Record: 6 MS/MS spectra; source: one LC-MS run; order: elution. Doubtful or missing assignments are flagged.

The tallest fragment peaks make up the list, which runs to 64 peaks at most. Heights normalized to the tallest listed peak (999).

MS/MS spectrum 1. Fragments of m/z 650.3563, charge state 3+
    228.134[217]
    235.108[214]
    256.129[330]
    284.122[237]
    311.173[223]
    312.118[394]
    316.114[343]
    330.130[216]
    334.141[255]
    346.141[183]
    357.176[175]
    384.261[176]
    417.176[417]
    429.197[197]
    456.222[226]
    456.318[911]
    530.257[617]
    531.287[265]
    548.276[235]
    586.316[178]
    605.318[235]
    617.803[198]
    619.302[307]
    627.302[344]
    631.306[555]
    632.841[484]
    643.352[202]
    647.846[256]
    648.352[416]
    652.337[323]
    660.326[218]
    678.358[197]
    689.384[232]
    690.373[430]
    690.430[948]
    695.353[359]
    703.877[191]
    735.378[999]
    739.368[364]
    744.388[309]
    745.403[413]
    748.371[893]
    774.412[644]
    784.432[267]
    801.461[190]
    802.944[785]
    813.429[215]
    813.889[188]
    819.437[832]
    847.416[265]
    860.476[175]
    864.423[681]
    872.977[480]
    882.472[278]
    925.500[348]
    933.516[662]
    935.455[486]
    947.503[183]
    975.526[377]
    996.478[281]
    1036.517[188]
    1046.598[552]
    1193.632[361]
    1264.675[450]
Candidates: no reliable match

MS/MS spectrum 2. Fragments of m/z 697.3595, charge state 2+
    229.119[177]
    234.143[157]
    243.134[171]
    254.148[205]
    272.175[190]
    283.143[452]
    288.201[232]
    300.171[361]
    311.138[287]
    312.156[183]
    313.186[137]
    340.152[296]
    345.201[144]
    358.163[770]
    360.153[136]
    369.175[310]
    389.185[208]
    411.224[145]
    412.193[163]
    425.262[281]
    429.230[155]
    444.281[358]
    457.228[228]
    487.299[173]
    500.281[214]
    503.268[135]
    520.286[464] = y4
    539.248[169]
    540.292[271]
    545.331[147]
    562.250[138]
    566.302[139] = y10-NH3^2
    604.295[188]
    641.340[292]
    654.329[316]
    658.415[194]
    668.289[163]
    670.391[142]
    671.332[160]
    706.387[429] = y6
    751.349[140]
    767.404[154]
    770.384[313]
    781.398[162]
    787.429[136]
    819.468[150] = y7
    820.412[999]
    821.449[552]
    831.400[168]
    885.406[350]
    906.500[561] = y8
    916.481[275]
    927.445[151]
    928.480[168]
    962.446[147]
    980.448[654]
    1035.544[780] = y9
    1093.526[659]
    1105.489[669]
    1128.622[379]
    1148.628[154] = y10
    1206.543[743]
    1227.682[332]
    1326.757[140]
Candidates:
  NMIESLSVPTFR: strong, 95%
Monoisotopic mass: 1392.7071 Da
Precursor error: -1.9 ppm
Intensity explained: 15%
Bonds covered: 6 of 11
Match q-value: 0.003

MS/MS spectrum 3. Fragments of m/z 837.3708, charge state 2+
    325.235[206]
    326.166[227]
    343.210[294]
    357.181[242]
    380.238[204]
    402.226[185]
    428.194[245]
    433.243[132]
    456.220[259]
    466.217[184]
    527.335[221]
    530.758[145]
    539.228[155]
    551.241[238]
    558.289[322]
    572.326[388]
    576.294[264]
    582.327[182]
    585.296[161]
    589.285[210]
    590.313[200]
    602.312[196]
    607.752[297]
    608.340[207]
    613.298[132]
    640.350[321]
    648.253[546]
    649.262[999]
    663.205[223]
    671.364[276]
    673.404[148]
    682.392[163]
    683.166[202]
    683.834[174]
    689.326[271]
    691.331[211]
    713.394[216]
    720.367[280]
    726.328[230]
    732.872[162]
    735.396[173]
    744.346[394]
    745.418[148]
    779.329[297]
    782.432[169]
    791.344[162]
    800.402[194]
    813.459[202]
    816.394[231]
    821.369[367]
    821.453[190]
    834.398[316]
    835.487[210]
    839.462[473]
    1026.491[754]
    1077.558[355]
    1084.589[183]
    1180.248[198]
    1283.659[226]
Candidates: unidentified

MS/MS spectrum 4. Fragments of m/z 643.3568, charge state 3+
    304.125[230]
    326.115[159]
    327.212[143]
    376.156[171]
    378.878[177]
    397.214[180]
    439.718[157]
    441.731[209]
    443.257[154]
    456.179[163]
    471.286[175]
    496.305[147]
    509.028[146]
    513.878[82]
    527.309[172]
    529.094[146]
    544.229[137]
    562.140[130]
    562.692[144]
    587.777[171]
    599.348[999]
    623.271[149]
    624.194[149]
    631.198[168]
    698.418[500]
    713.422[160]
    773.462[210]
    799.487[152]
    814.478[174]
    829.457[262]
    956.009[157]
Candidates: unassigned

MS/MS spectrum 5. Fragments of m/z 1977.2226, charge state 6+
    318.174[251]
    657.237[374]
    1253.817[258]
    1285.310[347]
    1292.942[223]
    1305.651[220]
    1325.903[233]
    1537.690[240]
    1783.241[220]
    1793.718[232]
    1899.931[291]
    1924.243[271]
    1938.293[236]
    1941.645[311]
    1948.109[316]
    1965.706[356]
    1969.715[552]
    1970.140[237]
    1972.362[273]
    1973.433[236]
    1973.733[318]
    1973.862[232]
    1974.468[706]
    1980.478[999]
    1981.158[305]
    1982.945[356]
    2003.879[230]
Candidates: unknown

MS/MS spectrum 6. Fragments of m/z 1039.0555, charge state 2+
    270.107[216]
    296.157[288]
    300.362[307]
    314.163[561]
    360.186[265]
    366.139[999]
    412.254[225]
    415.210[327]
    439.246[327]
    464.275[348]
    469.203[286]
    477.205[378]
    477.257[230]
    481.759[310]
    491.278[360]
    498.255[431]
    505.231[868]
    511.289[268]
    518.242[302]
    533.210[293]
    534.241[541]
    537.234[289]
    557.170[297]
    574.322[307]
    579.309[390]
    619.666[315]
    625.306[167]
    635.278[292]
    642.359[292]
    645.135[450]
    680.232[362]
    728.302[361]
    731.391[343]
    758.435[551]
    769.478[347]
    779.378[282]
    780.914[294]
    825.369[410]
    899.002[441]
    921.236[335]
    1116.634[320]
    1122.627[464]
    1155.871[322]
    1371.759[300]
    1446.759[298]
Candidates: no reliable match

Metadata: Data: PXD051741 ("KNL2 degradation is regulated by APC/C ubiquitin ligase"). Taxonomy: Arabidopsis thaliana. The sample: extract: IgG bead affinity purification, in-gel tryptic digest. Proteins were proteolysed with trypsin. Run on maXis.